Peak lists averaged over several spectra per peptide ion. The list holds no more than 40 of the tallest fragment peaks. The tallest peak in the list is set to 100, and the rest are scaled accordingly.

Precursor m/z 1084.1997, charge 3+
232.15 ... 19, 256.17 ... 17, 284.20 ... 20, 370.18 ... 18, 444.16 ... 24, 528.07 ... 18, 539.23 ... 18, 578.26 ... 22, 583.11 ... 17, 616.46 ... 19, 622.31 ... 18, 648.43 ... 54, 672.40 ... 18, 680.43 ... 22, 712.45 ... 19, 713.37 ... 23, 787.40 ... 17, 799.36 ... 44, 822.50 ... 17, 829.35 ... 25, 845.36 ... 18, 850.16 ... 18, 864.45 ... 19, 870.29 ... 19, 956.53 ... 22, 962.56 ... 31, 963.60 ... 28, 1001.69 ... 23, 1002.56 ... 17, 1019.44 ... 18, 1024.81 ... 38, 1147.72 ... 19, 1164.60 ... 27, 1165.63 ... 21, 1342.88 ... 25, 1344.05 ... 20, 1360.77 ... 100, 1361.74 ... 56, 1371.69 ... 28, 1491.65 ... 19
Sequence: GIEYDLLPWC(cam)QKQQMPVMAYSPLAQAGR (probable, 90%)
Modified residues: carbamidomethylation on C10 | Calculated monoisotopic mass: 3249.5773 Da | Intensity explained: 37% | Order not shown by the fragments: G1-D5, L6-Q14, P16-V17, M18-A19, P22-A26, G27-R28
Interpreted peaks:
- y2, 232.15
- b5, 578.26
- y7, 712.45
- b7-NH3, 787.40
- y8, 799.36
- y9, 962.56
- y11, 1164.60
- y11 13C, 1165.63
- y13, 1360.77
- y13 13C, 1361.74
- y14, 1491.65

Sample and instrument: Sample from Escherichia coli. Peptides were fragmented with HCD. The fragment scans are low resolution (about ±0.5 m/z).